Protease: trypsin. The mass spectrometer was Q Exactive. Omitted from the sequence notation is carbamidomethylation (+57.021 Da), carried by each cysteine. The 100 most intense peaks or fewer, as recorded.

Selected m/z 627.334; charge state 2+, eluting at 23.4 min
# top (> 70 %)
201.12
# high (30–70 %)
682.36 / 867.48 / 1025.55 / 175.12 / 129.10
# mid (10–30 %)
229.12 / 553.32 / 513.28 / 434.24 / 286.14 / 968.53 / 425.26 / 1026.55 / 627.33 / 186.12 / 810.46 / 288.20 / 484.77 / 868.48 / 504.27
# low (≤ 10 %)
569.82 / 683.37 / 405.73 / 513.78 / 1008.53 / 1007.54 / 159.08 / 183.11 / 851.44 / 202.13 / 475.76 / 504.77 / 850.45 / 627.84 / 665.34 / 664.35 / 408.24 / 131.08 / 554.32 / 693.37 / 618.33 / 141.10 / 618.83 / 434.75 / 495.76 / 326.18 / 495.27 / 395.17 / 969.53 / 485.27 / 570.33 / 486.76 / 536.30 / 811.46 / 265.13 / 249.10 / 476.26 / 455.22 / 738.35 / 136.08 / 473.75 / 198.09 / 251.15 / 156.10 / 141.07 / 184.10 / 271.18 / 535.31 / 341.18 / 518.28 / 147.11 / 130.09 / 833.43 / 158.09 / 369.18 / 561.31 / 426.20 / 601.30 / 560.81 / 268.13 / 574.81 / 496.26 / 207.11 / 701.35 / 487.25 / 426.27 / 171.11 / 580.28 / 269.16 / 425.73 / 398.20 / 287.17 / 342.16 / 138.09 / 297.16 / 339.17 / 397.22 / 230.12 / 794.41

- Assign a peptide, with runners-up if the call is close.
  DLGTGKEQHIR
Probability correct: 99%

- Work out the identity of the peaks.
  131.08 → internal GT-CO
141.07 → internal GT-H2O
158.09 → y1-NH3
159.08 → internal GT
171.11 → internal LG
175.12 → y1
186.12 → internal GK
201.12 → a2
202.13 → a2 M+1
229.12 → b2
230.12 → b2 M+1
251.15 → internal HI
268.13 → b3-H2O
269.16 → internal TGK-H2O
271.18 → y2-NH3
286.14 → b3
287.17 → internal TGK
288.20 → y2
369.18 → b4-H2O
395.17 → internal EQH
397.22 → y6-NH3^2
405.73 → y6^2
408.24 → y3-NH3
425.26 → y3
425.73 → y7-NH3^2
426.20 → b5-H2O
426.27 → y3 M+1
434.24 → y7^2
434.75 → y7^2 M+1
475.76 → y8-H2O^2
476.26 → y8-H2O^2 M+1
484.77 → y8^2
485.27 → y8^2 M+1
504.27 → y9-H2O^2
504.77 → y9-H2O^2 M+1
513.28 → y9^2
513.78 → y9^2 M+1
535.31 → y4-H2O
536.30 → y4-NH3
553.32 → y4
560.81 → y10-H2O^2
561.31 → y10-NH3^2
569.82 → y10^2
570.33 → y10^2 M+1
618.33 → parent-H2O^2
618.83 → parent-H2O^2 M+1
627.33 → parent^2
664.35 → y5-H2O
665.34 → y5-NH3
682.36 → y5
683.37 → y5 M+1
701.35 → b7
810.46 → y6
811.46 → y6 M+1
850.45 → y7-NH3
867.48 → y7
868.48 → y7 M+1
968.53 → y8
969.53 → y8 M+1
1007.54 → y9-H2O
1008.53 → y9-NH3
1025.55 → y9
1026.55 → y9 M+1